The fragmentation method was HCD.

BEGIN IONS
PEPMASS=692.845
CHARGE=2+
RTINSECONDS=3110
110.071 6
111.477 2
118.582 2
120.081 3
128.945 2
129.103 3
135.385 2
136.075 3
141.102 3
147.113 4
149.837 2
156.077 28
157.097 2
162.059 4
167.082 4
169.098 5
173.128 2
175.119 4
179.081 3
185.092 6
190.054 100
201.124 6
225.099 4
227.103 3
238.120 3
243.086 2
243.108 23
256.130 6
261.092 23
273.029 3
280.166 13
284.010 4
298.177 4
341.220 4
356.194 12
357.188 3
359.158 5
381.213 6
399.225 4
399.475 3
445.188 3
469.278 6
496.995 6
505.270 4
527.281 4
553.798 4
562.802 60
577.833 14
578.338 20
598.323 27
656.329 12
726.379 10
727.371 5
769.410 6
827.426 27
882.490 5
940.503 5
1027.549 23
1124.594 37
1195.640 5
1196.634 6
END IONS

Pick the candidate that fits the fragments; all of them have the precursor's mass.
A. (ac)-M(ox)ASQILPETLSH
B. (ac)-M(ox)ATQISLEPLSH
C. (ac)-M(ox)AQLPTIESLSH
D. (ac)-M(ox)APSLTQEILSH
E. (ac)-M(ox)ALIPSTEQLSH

Answer: D
Matches among the b and y ions: 9 for A, 9 for B, 9 for C, 14 for D and 9 for E.

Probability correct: 99%
Annotated peaks:
  156.08 y1 +H
  243.11 y2 +S
  356.19 y3 +L
  469.28 y4 +I
  598.32 y5 +E
  726.38 y6 +Q
  827.43 y7 +T
  940.50 y8 +L
  1027.55 y9 +S
  1124.59 y10 +P
  562.80 y10^2
  1195.64 y11 +A
  190.05 b1 +(ac)-M(ox)
  261.09 b2 +A
  225.10 y2-H2O
  505.27 y9-H2O^2
  553.80 y10-H2O^2
  162.06 a1
  141.10 internal-AP-CO
  157.10 internal-PS-CO
  167.08 internal-PS-H2O
  169.10 internal-AP
  173.13 internal-SL-CO
  185.09 internal-PS
  201.12 internal-SL
  238.12 internal-APS-H2O
  256.13 internal-APS
  280.17 internal-PSL-H2O
  298.18 internal-PSL
  359.16 internal-TQE
  399.23 internal-PSLT
  527.28 internal-PSLTQ
  656.33 internal-PSLTQE
  110.07 immonium H
  1196.63 y11 M+1